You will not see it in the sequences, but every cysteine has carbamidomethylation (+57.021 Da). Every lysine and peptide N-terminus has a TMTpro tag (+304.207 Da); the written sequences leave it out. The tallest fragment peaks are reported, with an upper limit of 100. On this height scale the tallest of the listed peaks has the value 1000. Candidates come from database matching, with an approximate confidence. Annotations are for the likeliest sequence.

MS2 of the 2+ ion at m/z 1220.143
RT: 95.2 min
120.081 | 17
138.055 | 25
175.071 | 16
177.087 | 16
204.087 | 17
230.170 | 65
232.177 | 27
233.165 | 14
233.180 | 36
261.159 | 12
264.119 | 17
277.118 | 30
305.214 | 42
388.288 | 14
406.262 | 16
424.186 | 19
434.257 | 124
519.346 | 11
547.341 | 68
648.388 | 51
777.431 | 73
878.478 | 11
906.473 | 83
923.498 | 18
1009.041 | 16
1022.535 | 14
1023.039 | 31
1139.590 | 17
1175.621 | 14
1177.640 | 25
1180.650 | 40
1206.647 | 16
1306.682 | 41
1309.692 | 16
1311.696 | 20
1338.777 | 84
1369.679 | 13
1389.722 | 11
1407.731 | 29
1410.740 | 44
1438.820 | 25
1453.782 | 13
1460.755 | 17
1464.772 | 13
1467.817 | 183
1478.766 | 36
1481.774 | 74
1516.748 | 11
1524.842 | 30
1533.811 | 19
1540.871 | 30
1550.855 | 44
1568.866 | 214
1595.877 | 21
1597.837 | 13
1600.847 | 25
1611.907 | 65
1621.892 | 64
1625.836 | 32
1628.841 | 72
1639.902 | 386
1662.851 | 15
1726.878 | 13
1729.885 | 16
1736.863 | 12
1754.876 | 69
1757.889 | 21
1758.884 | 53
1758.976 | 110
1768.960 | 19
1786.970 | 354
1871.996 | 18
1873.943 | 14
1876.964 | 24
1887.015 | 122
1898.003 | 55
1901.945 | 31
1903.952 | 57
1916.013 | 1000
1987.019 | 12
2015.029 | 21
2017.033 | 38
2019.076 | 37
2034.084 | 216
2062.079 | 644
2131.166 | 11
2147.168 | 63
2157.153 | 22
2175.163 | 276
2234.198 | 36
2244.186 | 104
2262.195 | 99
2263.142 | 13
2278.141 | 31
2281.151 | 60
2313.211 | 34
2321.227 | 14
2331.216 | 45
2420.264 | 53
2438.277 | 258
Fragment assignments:
120.081	imm. F
175.071	internal SS
177.087	y2
233.165	internal FL-CO
261.159	internal FL
264.119	y3
277.118	internal FE
305.214	tag ion
406.262	a1
424.186	internal FEF
434.257	b1
519.346	a2
547.341	b2
648.388	b3
777.431	b4
878.478	a5
906.473	b5
1023.039	b12-H2O²⁺
1175.621	b15²⁺
1338.777	b6
1467.817	b7
1533.811	y11
1540.871	a8
1550.855	b8-H2O
1568.866	b8
1611.907	a9
1621.892	b9-H2O
1639.902	b9
1662.851	y12
1758.976	a10
1768.960	b10-H2O
1786.970	b10
1898.003	b11-H2O
1916.013	b11
Peptide: ELTEEKETAFEFLSSA
Probability: 99%
Mods: only the fixed ones
Monoisotopic mass: 2438.2714 Da
Explained intensity: 49%
Bond coverage: 14 of 15
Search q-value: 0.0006
Protein's organism: Rattus norvegicus
Residues whose order the peaks leave open: F12-L13

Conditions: The sample analysed here came from Rattus norvegicus. Experimental condition: material: hippocampus; time: aged (70 weeks old at start); tmt mix: ethanol gavage and water gavage rats; fraction: 19. Digestion protease: trypsin. Spectra were acquired on Q Exactive HF.